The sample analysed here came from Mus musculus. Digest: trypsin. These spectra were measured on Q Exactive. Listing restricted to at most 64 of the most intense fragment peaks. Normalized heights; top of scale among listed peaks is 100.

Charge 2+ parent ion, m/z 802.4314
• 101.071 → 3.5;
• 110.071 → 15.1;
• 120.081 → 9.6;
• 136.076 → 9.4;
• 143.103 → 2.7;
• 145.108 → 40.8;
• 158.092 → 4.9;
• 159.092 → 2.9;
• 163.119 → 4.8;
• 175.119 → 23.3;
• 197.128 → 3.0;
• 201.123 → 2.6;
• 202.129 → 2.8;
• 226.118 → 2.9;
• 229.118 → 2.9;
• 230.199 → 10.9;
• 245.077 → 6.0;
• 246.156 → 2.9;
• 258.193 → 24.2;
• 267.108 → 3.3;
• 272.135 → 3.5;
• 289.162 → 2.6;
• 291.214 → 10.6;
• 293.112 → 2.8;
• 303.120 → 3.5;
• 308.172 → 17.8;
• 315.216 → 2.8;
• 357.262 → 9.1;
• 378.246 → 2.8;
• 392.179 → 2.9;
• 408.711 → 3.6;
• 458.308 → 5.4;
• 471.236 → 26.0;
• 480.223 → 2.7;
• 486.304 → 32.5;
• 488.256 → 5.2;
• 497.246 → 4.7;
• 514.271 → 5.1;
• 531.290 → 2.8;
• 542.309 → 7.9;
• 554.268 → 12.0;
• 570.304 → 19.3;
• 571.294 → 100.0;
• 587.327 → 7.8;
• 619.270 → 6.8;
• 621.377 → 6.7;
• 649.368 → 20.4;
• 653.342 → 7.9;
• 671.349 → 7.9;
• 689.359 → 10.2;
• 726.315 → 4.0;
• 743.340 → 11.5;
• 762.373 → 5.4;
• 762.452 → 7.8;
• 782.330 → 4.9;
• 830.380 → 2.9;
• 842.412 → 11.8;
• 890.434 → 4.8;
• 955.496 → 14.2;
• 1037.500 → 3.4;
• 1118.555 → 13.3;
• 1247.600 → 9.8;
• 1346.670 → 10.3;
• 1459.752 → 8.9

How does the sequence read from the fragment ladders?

Precursor at m/z 802.4314 and 2+, hence neutral mass 1602.848 Da.

y ladder from the C-terminus, baseline water + proton = 19.018:
y1 175.119: +156.101 = R
y2 289.162: +114.043 = N
y4 514.271: +225.109 = a mass that would fit P + Q
y5 571.294: +57.023 = G
y7 743.340: +172.046 = a mass that would fit D + G
y8 842.412: +99.072 = V
y9 955.496: +113.084 = L/I
y10 1118.555: +163.059 = Y
y11 1247.600: +129.045 = E
y12 1346.670: +99.070 = V
How far from the last y ion to MH+? 257.19 = L/I with the terminal +144.10

Take a proton (1.007) as the start and read the b series from the N-terminus:
b1 258.193: +257.186 = L/I with the terminal +144.10
b2 357.262: +99.069 = V
b3 486.304: +129.042 = E
b4 649.368: +163.064 = Y
b5 762.452: +113.084 = L/I

Result: [+144.1021]-LVEYLV<172.046>G<225.109>NR, incomplete where a mass is shown. Read L as L or I.

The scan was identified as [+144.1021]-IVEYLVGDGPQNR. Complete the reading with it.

The gap of 172.046 is GD, calculated 172.048.
The gap of 225.109 is PQ, calculated 225.111.
Total: 1602.849 Da calculated, 1602.848 Da from the precursor.

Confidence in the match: very high
Peak labels:
101.07 imm. Q
136.08 imm. Y
145.11 cleaved tag
158.09 y1-NH3
175.12 y1
201.12 int(VE-CO)
226.12 int(PQ)
229.12 int(VE)
230.20 a1
258.19 b1
272.14 y2-NH3
289.16 y2
293.11 int(EY)
357.26 b2
392.18 int(VEY)
458.31 a3
486.30 b3
497.25 y4-NH3
514.27 y4
554.27 y5-NH3
571.29 y5
621.38 a4
649.37 b4
726.32 y7-NH3
743.34 y7
762.45 b5
842.41 y8
955.50 y9
1118.56 y10
1247.60 y11
1346.67 y12